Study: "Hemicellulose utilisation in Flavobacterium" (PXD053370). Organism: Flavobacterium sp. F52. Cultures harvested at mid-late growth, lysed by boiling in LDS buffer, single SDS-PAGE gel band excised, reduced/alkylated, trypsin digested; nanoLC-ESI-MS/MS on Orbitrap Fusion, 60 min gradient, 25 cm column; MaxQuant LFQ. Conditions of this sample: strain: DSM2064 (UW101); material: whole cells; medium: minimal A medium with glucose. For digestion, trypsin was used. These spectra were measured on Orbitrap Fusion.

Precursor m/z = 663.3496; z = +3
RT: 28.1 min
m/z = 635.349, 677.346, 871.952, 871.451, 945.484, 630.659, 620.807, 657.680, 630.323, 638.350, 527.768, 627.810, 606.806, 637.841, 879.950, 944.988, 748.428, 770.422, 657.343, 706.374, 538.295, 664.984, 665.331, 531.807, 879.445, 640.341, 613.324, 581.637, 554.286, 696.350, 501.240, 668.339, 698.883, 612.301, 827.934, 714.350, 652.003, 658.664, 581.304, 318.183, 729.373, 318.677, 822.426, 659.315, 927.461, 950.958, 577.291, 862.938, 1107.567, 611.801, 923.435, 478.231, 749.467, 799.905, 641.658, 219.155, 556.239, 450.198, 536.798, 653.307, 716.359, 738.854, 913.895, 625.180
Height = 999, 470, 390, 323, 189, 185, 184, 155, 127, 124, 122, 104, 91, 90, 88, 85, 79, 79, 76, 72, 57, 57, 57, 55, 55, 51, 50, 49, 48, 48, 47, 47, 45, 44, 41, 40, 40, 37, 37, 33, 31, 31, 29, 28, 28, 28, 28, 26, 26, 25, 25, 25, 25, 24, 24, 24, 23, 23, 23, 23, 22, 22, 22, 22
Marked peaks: y5++ = 318.18 | b9++ = 527.77 | y8++ = 531.81 | y4 = 538.30 | b5 = 577.29 | y14+++ = 581.30 | y14+++ 13C = 581.64 | b10-H2O++ = 611.80 | b10-NH3++ = 612.30 | b10++ = 620.81 | y15+++ = 630.32 | y15+++ 13C = 630.66 | y5 = 635.35 | y10++ = 637.84 | int(PDKWI) = 640.34 | parent-H2O+++ = 657.34 | parent-NH3+++ = 657.68 | b11-H2O++ = 668.34 | b11++ = 677.35 | b6-H2O = 696.35 | y11++ = 706.37 | b6 = 714.35 | y6 = 748.43 | y12++ = 770.42 | y13++ = 827.93 | y14-NH3++ = 862.94 | y14++ = 871.45 | y14++ 13C = 871.95 | y15++ = 944.99 | y15++ 13C = 945.48
ID: VFSDKHPDKWIPLYSR (0.99)
Mods: none; Calculated mass: 1987.0316 Da; Precursor error: -2.3 ppm; Cleavages seen: 11 of 15; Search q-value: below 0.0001; Neutral mass: 1987.027 Da; Residues the ladder does not order: P7-D8, L13-R16